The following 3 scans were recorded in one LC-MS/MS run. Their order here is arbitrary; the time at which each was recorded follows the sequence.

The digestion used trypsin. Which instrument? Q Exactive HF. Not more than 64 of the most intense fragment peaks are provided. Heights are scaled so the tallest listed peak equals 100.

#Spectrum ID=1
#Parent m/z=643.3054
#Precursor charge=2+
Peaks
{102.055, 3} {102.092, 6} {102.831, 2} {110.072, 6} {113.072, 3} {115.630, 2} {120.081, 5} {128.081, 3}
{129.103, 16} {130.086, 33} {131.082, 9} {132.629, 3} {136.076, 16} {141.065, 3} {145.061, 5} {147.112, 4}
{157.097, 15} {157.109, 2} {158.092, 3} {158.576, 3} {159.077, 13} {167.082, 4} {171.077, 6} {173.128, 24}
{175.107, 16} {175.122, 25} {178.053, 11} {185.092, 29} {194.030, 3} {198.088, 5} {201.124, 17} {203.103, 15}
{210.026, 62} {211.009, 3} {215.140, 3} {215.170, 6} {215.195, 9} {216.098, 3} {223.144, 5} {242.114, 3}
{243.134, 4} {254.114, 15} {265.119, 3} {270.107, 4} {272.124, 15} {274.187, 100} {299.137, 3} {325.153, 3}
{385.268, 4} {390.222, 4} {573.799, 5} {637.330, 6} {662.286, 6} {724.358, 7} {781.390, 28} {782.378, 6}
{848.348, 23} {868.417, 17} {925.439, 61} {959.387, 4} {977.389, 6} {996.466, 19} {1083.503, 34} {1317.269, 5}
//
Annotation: y2 (274.187) | y9 (925.439) | y11 (1083.503) | b2-H2O (185.092) | y7 (781.390) | y1 (175.122) | y10 (996.466) | y8 (868.417) | a2 (175.107) | b2 (203.103) | b3-H2O (272.124) | int(SA) (159.077) | int(SA-CO) (131.082) | y6 (724.358) | y5 (637.330) | immonium F (120.081) | int(SAG-H2O) (198.088) | int(GS) (145.061) | int(SAG) (216.098) | y1-NH3 (158.092) | int(SA-H2O) (141.065) | y1-H2O (157.109)
Call: TTSAGSGSFTDVR 0.99
Retention time: 43.2 min

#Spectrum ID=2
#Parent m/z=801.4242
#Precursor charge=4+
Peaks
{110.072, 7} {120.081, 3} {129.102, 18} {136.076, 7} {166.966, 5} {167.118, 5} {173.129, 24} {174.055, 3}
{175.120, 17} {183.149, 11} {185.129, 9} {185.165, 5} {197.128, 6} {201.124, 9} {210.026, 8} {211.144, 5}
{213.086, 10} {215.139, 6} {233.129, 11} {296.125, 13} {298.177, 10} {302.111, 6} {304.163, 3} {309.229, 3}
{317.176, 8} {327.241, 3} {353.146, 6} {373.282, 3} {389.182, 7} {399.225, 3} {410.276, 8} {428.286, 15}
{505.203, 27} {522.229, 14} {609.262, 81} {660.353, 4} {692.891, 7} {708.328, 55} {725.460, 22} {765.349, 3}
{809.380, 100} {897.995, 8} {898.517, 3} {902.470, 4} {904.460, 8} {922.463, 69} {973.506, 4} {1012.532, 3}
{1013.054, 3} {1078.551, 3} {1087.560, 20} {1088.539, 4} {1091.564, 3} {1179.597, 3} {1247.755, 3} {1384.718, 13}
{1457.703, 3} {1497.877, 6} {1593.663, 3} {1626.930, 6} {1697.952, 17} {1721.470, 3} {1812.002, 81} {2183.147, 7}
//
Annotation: y6 (809.380) | b17 (1812.002) | y4 (609.262) | y7 (922.463) | y5 (708.328) | y3-NH3 (505.203) | int(VT-CO) (173.129) | b7 (725.460) | b16 (1697.952) | y1 (175.120) | b4 (428.286) | y3 (522.229) | y4-H2O^2 (296.125) | int(VTP) (298.177) | int(PD) (213.086) | int(VT) (201.124) | y7-H2O (904.460) | b17-NH3^2 (897.995) | b4-H2O (410.276) | immonium H (110.072) | b13^2 (692.891) | int(LT-H2O) (197.128) | b15 (1626.930) | int(LT) (215.139) | b14 (1497.877) | b2-NH3 (211.144) | b21^2 (1091.564) | y9 (1078.551) | b12 (1247.755) | y2 (304.163) | b3-H2O (309.229) | y10 (1179.597) | b19^2 (1012.532) | int(TPLS) (399.225) | b3 (327.241)
Call: KVVTPLSPPTNLHLEANPDTGVLTVSW(+31.99)ER 0.90
Retention time: 125.7 min

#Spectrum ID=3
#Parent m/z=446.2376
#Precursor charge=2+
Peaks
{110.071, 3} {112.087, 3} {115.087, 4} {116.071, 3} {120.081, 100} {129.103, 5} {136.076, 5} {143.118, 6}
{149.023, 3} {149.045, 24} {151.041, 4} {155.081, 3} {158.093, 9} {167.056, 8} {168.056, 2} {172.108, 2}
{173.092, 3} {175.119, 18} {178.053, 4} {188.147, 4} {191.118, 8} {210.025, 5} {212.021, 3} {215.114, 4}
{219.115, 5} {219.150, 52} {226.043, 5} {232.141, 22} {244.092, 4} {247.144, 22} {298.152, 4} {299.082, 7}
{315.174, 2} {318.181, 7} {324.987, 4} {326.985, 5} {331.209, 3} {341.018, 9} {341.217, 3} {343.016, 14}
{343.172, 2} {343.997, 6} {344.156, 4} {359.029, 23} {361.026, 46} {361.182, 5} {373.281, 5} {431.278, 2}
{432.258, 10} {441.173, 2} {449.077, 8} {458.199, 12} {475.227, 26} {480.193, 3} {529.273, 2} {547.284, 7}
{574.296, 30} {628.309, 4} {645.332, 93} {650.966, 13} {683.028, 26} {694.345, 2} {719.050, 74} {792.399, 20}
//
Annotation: immonium F (120.081) | y6 (645.332) | a2 (219.150) | y5 (574.296) | y4 (475.227) | b2 (247.144) | y2 (232.141) | y7 (792.399) | y1 (175.119) | y4-NH3 (458.199) | y1-NH3 (158.093) | int(FA-CO) (191.118) | b3 (318.181) | y3 (361.182) | int(FA) (219.115) | y6-NH3 (628.309) | int(NQ(+0.98)) (244.092) | y3-NH3 (344.156) | y2-NH3 (215.114) | immonium R-NH3 (112.087) | y3-H2O (343.172)
Call: VFAVNQ(+0.98)GR 0.98
Retention time: 38.7 min